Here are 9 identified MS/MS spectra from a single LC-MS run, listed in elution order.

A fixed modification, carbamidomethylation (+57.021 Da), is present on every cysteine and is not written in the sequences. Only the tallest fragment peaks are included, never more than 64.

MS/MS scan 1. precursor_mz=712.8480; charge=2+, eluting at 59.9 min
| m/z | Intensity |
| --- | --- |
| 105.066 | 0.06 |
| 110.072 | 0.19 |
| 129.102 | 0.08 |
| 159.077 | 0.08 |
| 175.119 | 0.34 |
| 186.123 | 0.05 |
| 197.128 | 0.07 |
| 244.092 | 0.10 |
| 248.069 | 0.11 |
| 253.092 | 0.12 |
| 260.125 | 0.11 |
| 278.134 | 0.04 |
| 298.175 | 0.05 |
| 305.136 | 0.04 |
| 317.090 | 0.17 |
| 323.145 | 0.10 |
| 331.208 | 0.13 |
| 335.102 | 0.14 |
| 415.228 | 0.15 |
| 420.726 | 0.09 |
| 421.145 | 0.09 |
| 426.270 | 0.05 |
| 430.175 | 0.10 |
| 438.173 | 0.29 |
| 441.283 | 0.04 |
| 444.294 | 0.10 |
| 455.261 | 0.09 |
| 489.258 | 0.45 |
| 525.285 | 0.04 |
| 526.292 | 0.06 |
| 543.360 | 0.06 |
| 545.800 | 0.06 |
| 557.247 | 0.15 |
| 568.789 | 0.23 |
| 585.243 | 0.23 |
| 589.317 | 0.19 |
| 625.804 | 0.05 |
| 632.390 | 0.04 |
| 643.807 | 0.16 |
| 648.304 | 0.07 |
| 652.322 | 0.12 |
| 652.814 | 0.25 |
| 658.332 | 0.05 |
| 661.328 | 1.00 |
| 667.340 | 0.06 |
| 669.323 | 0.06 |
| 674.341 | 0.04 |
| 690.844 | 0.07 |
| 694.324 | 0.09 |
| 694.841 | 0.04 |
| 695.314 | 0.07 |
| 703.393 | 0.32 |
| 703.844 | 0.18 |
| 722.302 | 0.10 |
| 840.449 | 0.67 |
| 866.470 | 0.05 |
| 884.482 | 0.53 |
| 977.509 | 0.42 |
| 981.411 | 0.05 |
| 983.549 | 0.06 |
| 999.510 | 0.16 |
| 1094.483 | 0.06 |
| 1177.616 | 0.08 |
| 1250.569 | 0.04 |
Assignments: 110.072 -> H immonium, 175.119 -> y(1), 248.069 -> b(2), 317.090 -> b(3)-H2O, 331.208 -> y(3), 335.102 -> b(3), 420.726 -> y(7)++, 430.175 -> b(4)-H2O, 444.294 -> y(4), 489.258 -> y(8)++, 543.360 -> y(5), 545.800 -> y(9)++, 557.247 -> a(5), 585.243 -> b(5), 589.317 -> y(10)++, 669.323 -> y(11)++, 703.393 -> y(6), 703.844 -> p-H2O++, 722.302 -> b(6), 840.449 -> y(7), 977.509 -> y(8), 981.411 -> b(8), 1094.483 -> b(9), 1177.616 -> y(10), 1250.569 -> b(11)
Putative peptide: SCSIHHCVLGVR
Assignment confidence: 0.99
Chemical formula: C58H97N21O17S2
Calculated monoisotopic mass: 1423.6813 Da
Bond coverage: 10 of 11
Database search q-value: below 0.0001
Neutral mass: 1423.681 Da

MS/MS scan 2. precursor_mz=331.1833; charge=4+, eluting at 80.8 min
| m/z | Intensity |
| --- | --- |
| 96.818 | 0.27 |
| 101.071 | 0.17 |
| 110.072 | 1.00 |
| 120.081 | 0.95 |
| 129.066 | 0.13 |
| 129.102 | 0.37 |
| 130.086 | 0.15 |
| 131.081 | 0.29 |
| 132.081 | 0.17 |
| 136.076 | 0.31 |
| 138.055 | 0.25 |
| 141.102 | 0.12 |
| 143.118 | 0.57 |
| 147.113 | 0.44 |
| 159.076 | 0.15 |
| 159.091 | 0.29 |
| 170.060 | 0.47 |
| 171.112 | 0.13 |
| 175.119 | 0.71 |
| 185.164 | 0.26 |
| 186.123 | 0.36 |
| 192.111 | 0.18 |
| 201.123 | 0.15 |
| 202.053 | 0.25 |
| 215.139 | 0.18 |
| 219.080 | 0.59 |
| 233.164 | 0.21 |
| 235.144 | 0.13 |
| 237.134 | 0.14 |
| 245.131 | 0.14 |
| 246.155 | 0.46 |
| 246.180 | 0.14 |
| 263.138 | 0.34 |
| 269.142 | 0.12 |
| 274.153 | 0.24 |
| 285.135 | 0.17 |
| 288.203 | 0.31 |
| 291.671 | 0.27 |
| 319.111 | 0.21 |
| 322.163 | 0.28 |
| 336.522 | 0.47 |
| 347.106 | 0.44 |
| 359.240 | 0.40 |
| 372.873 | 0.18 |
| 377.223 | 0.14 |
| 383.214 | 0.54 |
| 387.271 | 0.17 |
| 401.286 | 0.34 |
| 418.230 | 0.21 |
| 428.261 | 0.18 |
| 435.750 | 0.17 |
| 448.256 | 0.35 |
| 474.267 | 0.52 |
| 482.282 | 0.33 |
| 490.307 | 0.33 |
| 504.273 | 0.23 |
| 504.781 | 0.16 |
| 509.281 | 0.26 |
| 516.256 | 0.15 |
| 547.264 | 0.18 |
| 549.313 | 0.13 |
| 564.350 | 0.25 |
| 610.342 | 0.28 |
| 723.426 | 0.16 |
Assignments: 101.071 -> Q immonium, 110.072 -> H immonium, 120.081 -> F immonium, 175.119 -> y(1), 192.111 -> y(3)++, 246.155 -> y(2), 336.522 -> y(8)+++, 383.214 -> y(3), 435.750 -> y(7)++, 482.282 -> y(4), 610.342 -> y(5), 723.426 -> y(6)
Putative peptide: TNVHFLQVHAR
Assignment confidence: 0.99
Chemical formula: C59H92N20O15
Calculated monoisotopic mass: 1320.7051 Da
Bond coverage: 8 of 10
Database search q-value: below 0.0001
Neutral mass: 1320.704 Da

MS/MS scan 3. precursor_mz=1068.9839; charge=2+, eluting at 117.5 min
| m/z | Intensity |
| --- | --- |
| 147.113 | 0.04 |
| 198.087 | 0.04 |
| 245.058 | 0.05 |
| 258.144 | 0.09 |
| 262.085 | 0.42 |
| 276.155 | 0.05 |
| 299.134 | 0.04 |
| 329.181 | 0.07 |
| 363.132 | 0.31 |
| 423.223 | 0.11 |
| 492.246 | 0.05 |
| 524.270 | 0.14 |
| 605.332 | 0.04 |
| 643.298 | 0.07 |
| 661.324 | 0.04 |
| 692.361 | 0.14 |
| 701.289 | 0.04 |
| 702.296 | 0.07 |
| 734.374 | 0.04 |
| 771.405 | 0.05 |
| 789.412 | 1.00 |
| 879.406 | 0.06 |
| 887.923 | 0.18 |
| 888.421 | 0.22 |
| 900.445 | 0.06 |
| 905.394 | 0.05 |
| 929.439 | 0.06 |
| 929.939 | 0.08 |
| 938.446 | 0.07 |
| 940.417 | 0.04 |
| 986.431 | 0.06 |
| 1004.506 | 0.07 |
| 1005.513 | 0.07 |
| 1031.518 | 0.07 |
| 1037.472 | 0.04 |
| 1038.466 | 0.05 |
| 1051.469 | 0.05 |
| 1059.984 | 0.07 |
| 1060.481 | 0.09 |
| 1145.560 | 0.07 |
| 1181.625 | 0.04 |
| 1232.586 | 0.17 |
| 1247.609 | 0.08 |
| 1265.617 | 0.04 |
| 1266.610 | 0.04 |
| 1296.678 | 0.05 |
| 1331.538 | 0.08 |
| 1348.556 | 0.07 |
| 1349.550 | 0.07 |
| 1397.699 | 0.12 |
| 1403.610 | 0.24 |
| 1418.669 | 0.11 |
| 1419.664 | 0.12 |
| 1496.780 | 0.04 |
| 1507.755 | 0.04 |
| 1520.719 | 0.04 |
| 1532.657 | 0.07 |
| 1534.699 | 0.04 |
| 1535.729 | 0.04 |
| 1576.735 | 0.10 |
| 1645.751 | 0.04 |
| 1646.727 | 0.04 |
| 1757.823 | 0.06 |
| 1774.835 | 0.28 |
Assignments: 147.113 -> y(1), 258.144 -> b(3), 329.181 -> b(4), 492.246 -> b(5), 605.332 -> b(6), 702.296 -> y(13)++, 734.374 -> b(7), 940.417 -> y(17)++, 1038.466 -> y(10), 1059.984 -> p-H2O++, 1060.481 -> p-NH3++, 1403.610 -> y(13), 1532.657 -> y(14), 1645.751 -> y(15)
Putative peptide: SAVAYLEPHMETAEGESTSK
Assignment confidence: 0.90
Chemical formula: C90H141N23O35S
Calculated monoisotopic mass: 2135.9681 Da
Bond coverage: 7 of 19
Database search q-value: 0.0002
Neutral mass: 2135.953 Da

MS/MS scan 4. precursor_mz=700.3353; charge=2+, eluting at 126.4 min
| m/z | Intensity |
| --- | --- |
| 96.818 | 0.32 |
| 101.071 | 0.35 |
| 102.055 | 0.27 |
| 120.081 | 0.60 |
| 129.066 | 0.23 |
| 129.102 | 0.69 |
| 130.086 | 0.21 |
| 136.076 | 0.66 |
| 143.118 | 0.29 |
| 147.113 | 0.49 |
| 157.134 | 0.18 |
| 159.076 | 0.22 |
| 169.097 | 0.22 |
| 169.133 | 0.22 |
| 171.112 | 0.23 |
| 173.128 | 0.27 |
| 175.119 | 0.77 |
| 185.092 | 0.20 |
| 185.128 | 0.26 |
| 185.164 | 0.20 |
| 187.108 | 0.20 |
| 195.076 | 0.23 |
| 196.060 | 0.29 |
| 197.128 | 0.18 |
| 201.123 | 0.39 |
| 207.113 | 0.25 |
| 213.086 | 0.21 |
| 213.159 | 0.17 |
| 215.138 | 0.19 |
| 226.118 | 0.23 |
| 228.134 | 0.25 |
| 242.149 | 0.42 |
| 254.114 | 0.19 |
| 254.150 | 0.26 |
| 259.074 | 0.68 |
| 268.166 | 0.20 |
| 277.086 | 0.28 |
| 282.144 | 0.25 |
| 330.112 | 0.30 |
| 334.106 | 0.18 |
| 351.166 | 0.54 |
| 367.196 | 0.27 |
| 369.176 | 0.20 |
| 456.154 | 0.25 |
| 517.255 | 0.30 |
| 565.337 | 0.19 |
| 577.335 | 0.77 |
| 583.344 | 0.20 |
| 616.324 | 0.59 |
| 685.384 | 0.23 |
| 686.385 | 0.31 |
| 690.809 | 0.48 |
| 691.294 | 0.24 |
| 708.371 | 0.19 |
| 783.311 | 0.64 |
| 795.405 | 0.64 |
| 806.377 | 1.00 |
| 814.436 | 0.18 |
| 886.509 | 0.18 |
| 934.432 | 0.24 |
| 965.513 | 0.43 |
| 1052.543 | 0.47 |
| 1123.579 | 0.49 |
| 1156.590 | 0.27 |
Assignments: 102.055 -> a(1), 129.102 -> y(1)-H2O, 130.086 -> y(1)-NH3, 136.076 -> Y immonium, 147.113 -> y(1), 213.086 -> b(2)-CH4SO, 259.074 -> b(2)-H2O, 268.166 -> int(PIG), 277.086 -> b(2), 330.112 -> b(3)-H2O, 367.196 -> y(3), 577.335 -> y(5), 708.371 -> y(6), 795.405 -> y(7), 965.513 -> y(9), 1052.543 -> y(10), 1123.579 -> y(11)
Putative peptide: EM[Oxidation]ASGLSMPIGYK
Assignment confidence: 0.99
Chemical formula: C60H98N14O20S2
Calculated monoisotopic mass: 1398.6523 Da
Bond coverage: 8 of 12
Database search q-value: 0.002
Neutral mass: 1398.656 Da

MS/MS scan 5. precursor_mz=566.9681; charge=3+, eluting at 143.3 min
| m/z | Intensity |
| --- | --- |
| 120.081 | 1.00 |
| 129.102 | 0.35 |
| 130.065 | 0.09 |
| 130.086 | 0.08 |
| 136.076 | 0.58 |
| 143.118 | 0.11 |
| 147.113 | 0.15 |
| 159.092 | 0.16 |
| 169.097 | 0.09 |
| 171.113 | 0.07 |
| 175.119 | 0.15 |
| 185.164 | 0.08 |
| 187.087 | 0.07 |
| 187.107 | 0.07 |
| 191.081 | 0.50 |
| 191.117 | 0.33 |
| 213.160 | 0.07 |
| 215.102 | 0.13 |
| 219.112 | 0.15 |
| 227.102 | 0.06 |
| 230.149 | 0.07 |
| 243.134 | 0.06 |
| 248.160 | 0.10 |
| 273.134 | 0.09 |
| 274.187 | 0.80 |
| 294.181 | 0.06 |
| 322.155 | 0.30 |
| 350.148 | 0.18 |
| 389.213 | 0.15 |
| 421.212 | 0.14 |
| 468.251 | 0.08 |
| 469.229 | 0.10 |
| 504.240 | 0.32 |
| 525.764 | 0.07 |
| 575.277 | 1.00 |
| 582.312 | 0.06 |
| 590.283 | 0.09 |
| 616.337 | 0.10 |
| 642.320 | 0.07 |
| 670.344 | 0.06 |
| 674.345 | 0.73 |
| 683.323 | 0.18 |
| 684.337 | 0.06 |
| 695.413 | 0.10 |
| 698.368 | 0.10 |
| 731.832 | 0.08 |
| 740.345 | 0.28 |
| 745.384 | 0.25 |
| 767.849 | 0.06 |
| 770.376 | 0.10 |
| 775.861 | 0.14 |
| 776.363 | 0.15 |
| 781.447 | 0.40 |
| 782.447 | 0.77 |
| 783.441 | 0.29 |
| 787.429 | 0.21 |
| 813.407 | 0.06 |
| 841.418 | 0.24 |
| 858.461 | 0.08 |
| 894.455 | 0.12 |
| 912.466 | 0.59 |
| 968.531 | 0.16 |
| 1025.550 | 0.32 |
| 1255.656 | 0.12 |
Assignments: 175.119 -> y(1), 187.107 -> a(2), 215.102 -> b(2), 274.187 -> y(2), 389.213 -> y(3), 469.229 -> int(PELE), 504.240 -> y(4), 575.277 -> y(5), 582.312 -> int(PELEI), 670.344 -> b(6), 674.345 -> y(6), 787.429 -> y(7), 894.455 -> b(8)-H2O, 912.466 -> b(8), 1025.550 -> b(9), 1255.656 -> y(11)
Putative peptide: VDTKPELEIVADDVR
Assignment confidence: 0.99
Chemical formula: C73H123N19O27
Calculated monoisotopic mass: 1697.8836 Da
Bond coverage: 10 of 14
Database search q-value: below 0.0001
Neutral mass: 1697.882 Da

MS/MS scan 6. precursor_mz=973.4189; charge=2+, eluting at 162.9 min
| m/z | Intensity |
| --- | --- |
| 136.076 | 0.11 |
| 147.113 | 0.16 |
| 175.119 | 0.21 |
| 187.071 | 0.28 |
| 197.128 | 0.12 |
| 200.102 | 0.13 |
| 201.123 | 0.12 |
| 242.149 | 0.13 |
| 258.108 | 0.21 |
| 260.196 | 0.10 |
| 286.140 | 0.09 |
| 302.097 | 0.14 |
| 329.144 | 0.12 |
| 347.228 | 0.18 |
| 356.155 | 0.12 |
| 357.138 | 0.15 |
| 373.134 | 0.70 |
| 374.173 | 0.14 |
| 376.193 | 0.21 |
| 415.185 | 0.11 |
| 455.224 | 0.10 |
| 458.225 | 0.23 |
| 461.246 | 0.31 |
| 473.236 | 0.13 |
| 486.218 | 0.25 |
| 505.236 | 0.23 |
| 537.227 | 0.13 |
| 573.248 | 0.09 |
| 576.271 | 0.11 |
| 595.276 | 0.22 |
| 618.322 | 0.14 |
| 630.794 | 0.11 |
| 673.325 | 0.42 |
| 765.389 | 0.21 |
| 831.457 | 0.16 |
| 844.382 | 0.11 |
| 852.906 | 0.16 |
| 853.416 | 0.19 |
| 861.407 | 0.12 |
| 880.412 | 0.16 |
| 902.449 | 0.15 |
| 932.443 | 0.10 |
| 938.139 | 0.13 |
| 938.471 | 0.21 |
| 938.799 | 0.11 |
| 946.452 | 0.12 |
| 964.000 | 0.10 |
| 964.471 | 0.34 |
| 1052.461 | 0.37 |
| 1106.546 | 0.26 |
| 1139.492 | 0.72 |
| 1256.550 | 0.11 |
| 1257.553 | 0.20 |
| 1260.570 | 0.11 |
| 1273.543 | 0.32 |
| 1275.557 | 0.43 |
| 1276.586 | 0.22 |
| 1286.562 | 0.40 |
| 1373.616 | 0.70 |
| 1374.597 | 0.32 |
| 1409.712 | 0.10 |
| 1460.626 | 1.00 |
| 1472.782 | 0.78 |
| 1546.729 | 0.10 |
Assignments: 175.119 -> y(1), 187.071 -> b(2), 201.123 -> int(IS), 258.108 -> b(3), 302.097 -> int(DAD), 373.134 -> b(4), 376.193 -> y(3), 458.225 -> a(5), 486.218 -> b(5), 505.236 -> y(4), 573.248 -> b(6), 618.322 -> y(5), 765.389 -> y(6), 880.412 -> y(7), 1052.461 -> y(9), 1139.492 -> y(10), 1286.562 -> y(11), 1460.626 -> y(13)
Putative peptide: ADADISSFSGDDFLENSR
Assignment confidence: 0.90
Chemical formula: C81H120N22O34
Calculated monoisotopic mass: 1944.8337 Da
Bond coverage: 14 of 17
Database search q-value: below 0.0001
Neutral mass: 1944.823 Da

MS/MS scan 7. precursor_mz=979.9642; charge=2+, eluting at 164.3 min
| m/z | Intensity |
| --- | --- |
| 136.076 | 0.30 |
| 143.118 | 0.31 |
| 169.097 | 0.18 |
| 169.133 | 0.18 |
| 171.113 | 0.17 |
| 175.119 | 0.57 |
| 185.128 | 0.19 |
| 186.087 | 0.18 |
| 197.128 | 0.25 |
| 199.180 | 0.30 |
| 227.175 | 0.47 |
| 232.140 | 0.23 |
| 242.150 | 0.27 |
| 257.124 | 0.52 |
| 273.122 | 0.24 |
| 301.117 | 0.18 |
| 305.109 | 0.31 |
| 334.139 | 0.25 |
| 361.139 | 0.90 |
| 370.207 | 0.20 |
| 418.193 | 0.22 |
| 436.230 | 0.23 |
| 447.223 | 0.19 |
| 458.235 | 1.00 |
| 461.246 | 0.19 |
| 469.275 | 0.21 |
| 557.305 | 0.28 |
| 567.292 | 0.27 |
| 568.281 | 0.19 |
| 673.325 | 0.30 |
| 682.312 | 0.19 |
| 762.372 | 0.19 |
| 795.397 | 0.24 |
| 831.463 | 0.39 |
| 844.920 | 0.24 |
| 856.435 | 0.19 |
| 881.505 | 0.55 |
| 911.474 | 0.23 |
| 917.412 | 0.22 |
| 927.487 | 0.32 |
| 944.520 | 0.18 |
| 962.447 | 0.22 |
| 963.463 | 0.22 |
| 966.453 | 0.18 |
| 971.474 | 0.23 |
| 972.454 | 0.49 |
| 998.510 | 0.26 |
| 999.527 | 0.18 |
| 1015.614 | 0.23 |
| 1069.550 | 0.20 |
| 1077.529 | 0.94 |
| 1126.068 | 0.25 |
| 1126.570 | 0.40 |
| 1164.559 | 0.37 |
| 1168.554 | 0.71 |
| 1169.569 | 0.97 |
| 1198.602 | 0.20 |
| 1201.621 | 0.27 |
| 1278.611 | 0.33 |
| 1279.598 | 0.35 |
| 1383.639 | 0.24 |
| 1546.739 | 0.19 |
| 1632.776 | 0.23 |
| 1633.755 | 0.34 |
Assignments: 186.087 -> b(2), 257.124 -> b(3), 305.109 -> y(3), 370.207 -> b(4), 418.193 -> y(4), 469.275 -> b(5), 856.435 -> b(8), 998.510 -> b(10), 1069.550 -> b(11), 1198.602 -> b(12)
Putative peptide: GQALVQQMAAAEQQSIGDN
Assignment confidence: 0.90
Chemical formula: C79H131N25O31S
Calculated monoisotopic mass: 1957.9164 Da
Bond coverage: 10 of 18
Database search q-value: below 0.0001
Neutral mass: 1957.914 Da

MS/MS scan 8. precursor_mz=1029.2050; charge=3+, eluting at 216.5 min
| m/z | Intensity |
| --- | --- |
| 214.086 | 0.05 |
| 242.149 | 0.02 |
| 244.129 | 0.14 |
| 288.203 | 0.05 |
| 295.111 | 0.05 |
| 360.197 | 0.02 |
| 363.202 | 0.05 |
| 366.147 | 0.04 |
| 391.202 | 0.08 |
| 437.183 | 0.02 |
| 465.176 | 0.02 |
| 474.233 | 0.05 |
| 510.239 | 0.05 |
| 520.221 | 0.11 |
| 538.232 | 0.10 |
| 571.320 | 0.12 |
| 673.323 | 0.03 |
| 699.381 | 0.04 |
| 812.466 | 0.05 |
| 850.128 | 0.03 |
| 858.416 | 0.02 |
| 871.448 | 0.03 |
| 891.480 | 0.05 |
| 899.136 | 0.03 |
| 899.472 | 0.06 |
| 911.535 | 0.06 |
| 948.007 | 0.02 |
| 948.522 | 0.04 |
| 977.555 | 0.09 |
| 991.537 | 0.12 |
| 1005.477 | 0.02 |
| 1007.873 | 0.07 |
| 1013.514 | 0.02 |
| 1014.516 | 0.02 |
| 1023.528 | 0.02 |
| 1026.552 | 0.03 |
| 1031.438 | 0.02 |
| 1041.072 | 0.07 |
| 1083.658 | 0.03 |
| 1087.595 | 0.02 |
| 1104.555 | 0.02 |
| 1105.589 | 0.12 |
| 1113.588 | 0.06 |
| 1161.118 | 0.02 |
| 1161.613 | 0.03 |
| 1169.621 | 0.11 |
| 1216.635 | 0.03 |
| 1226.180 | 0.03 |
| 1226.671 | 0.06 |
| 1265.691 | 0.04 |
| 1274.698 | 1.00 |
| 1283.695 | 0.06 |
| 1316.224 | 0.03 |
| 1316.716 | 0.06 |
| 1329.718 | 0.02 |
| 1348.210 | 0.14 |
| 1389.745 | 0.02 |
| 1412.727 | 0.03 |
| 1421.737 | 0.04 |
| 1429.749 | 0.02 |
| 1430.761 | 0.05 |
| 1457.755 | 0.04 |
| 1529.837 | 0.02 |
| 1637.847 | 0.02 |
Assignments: 242.149 -> int(LQ), 244.129 -> b(3), 288.203 -> y(2), 295.111 -> int(FM[Oxidation]), 363.202 -> a(4), 366.147 -> int(AFM[Oxidation]), 391.202 -> b(4), 437.183 -> int(AAFM[Oxidation]), 474.233 -> b(5)-CH4SO, 510.239 -> a(5), 520.221 -> b(5)-H2O, 538.232 -> b(5), 571.320 -> y(5), 699.381 -> y(6), 812.466 -> y(7), 858.416 -> b(8)-H2O, 891.480 -> y(16)++, 911.535 -> y(8), 948.007 -> y(17)++, 991.537 -> y(18)++, 1005.477 -> b(9), 1007.873 -> p-CH4SO+++, 1023.528 -> p-NH3+++, 1026.552 -> y(9), 1041.072 -> y(19)++, 1104.555 -> b(10), 1105.589 -> y(20)++, 1113.588 -> y(10), 1161.118 -> y(21)-NH3++, 1161.613 -> y(21)-NH3++ isotope, 1169.621 -> y(21)++, 1226.180 -> y(22)++, 1226.671 -> y(11), 1265.691 -> y(12)-H2O, 1274.698 -> y(23)++, 1283.695 -> y(12), 1348.210 -> y(24)++, 1389.745 -> y(25)-CH4SO++, 1412.727 -> y(13), 1421.737 -> y(25)++
Putative peptide: TAAFM[Oxidation]PLQEVSINRVEGLSDVLQPGEIR
Assignment confidence: 0.99
Chemical formula: C134H221N37O44S
Calculated monoisotopic mass: 3084.5914 Da
Bond coverage: 20 of 27
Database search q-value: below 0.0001
Neutral mass: 3084.593 Da

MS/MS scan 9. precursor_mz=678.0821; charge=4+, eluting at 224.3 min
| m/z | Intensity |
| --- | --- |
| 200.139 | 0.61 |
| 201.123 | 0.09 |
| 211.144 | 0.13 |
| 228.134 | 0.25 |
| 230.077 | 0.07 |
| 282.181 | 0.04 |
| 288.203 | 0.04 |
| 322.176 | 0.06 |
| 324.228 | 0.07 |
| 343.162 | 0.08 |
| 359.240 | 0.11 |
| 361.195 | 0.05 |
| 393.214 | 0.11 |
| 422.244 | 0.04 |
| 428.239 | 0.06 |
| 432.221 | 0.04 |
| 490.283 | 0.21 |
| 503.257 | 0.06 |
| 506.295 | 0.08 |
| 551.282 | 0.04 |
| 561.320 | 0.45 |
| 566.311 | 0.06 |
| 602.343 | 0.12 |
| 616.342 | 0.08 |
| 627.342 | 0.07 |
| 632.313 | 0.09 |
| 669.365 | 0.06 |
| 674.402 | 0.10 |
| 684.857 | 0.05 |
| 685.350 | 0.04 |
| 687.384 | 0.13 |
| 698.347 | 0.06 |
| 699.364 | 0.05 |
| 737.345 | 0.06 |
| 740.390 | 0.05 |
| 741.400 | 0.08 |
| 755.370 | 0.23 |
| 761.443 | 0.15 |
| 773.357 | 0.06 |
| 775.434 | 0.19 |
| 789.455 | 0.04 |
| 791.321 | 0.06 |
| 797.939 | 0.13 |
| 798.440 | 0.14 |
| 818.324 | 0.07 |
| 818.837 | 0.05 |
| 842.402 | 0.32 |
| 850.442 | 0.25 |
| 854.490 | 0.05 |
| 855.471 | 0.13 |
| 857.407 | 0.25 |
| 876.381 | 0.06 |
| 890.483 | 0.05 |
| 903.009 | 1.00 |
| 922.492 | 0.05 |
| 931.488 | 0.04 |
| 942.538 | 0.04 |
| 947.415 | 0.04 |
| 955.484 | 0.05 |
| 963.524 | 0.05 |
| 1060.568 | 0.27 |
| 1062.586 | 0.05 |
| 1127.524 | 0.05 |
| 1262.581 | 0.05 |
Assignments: 200.139 -> a(2), 228.134 -> b(2), 288.203 -> y(2), 343.162 -> b(3), 359.240 -> y(3), 490.283 -> y(4), 503.257 -> y(9)++, 551.282 -> y(10)-H2O++, 561.320 -> y(5), 674.402 -> y(6), 761.443 -> y(7), 890.483 -> y(8), 1262.581 -> b(11)
Putative peptide: NLDMSMVDKVEQVTNDESIAMALR
Assignment confidence: 0.90
Chemical formula: C111H189N31O41S3
Calculated monoisotopic mass: 2708.2819 Da
Bond coverage: 11 of 23
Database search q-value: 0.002
Neutral mass: 2708.299 Da

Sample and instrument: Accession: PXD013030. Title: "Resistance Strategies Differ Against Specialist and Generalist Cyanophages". Recorded for this sample: organism: Synechococcus; treatment: cyanophage infection. The digesting enzyme was trypsin. MS/MS on Q Exactive, fragmentation by HCD.